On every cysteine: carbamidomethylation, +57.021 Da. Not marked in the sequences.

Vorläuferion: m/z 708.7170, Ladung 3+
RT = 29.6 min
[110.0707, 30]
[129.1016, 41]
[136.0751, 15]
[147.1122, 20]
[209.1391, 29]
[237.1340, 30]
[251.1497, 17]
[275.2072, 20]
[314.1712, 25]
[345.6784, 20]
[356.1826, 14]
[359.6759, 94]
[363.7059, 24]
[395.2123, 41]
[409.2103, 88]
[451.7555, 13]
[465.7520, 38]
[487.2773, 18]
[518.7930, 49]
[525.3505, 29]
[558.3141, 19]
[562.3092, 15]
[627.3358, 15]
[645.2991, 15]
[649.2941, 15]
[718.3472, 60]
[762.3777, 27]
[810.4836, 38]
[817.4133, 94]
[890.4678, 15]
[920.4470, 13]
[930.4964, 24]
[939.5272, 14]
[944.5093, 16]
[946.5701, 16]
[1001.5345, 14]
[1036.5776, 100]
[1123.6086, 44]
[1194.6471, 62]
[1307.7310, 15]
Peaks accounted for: y1 +K (147.1122), y2 +K (275.2072), y4 +HI (525.3505), y7 +GID (810.4836), y8 +E (939.5272), y9 +P (1036.5776), y9²⁺ (518.7930), y10 +S (1123.6086), y10²⁺ (562.3092), y11 +A (1194.6471), y12 +I (1307.7310), y17²⁺ (944.5093), b2 +HV (237.1340), b4 +HI (487.2773), b5 +A (558.3141), b6 +C (718.3472), b6²⁺ (359.6759), b7 +V (817.4133), b7²⁺ (409.2103), b8 +I (930.4964), b8²⁺ (465.7520), b9 +A (1001.5345), y1-H2O (129.1016), b3-H2O (356.1826), a2 (209.1391), int. HI (251.1497), int. PEGIDH (649.2941), imm. H (110.0707)
Top candidate: HVHIACVIASPEGIDHIKK [0.99]
Modified residues: only the fixed ones
Elemental formula: C94H154N28O26S
Error: -0.9 ppm
Neutral mass: 2123.129 Da

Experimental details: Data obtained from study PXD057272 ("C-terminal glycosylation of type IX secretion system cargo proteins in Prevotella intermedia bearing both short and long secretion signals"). The biological source of the sample is Prevotella intermedia ATCC 25611 = DSM 20706. Sample conditions: strain: ATCC 25611; medium: brain-heart infusion and tryptic soy broth with hemin, vitamin K and cysteine; time: 24 h growth. The sample was digested using trypsin. Measured on Orbitrap Fusion Lumos.